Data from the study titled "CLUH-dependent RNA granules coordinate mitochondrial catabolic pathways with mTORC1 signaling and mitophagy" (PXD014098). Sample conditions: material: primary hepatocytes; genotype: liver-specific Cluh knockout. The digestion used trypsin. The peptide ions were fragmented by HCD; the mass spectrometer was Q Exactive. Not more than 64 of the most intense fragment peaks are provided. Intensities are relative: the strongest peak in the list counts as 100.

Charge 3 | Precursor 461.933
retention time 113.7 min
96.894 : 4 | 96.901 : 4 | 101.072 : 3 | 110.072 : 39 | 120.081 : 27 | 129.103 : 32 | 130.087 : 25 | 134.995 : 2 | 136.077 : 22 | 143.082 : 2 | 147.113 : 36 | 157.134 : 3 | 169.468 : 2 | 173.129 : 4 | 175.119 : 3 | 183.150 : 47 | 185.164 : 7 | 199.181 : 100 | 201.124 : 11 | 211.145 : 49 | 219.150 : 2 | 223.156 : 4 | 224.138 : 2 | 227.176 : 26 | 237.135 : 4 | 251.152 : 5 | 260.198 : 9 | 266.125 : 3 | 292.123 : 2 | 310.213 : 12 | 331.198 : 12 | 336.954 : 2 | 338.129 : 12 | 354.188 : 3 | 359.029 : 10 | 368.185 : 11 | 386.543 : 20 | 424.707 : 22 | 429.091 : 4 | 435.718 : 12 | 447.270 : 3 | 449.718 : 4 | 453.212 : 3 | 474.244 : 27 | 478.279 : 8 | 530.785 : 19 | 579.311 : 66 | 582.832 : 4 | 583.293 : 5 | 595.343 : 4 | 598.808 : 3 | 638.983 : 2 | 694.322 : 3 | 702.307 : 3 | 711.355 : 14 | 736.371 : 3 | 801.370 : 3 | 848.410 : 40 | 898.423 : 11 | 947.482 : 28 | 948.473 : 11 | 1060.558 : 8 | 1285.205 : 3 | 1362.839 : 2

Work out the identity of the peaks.
y1 +K 147.113
y2 +L 260.198
y4 +C[Carbamidomethyl]Y 583.293
y5 +Q 711.355
y6 +H 848.410
y6^2 424.707
y7 +V 947.482
y7^2 474.244
y8 +L 1060.558
y8^2 530.785
y9^2 +P 579.311
y9^3 386.543
b2 +LL 227.176
y1-H2O 129.103
y1-NH3 130.087
y5-NH3 694.322
a2 199.181
internal LP-CO 183.150
internal LP 211.145
internal VH 237.135
internal HQ 266.125
internal PLV 310.213
internal PLVH 447.270
internal LVHQ 478.279
imm. Q 101.072
imm. H 110.072
imm. Y 136.077

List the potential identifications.
1. LLPLVHQC[Carbamidomethyl]YLK (99%)